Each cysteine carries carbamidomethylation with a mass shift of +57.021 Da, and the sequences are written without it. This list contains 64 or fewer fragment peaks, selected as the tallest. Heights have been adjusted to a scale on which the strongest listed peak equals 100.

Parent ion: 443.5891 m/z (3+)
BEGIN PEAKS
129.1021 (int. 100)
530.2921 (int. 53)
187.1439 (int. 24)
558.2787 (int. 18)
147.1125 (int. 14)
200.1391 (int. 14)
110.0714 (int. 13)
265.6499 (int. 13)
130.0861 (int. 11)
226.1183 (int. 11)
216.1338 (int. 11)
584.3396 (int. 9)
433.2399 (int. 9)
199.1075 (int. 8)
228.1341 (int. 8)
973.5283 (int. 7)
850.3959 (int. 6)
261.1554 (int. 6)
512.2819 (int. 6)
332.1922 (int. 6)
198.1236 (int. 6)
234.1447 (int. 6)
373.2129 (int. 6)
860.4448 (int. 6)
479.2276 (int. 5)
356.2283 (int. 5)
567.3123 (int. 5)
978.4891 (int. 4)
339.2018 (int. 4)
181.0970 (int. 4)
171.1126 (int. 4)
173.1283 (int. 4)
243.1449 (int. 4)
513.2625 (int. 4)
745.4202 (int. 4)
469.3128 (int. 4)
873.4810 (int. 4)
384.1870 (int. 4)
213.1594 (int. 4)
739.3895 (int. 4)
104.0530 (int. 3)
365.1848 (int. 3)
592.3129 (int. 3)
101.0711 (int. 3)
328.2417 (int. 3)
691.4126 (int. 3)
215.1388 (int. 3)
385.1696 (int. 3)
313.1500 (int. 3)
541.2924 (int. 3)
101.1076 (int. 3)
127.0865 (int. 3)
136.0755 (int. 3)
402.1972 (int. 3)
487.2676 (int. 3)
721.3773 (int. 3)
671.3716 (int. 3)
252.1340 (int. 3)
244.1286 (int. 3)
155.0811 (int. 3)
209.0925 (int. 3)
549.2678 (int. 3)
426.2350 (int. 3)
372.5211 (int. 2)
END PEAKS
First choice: KNILDSKPTANK
Match confidence: 99%
Modified residues: none
Precursor mass error: -0.4 ppm
Intensity explained: 60%
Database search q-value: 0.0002
Order taken from the database: K1-N2
Ion assignments:
147.1125 → y1
261.1554 → y2
332.1922 → y3
433.2399 → y4
530.2921 → y5
265.6499 → y5++
745.4202 → y7
373.2129 → y7++
860.4448 → y8
973.5283 → y9
487.2676 → y9++
243.1449 → b2
356.2283 → b3
469.3128 → b4
584.3396 → b5
671.3716 → b6
129.1021 → y1-H2O
130.0861 → y1-NH3
244.1286 → y2-NH3
512.2819 → y5-H2O
513.2625 → y5-NH3
592.3129 → y11-NH3++
226.1183 → b2-NH3
339.2018 → b3-NH3
567.3123 → b5-NH3
101.1076 → a1
384.1870 → internal PTAN
Probable second peptide in the scan: TLHKEELNMSK/3 at m/z 443.90, with b2 215.1388, y2 234.1447, y3 365.1848, y4 479.2276, y7 850.3959, y8 978.4891

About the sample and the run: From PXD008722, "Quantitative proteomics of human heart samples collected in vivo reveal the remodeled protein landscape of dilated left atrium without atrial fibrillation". The sample analysed here came from Homo sapiens. Conditions of this sample: material: right atrium biopsy; clinical group: mitral valve regurgitation; fraction: 8. Protein cleavage by trypsin. Mass spectrometer Q Exactive, fragmentation HCD.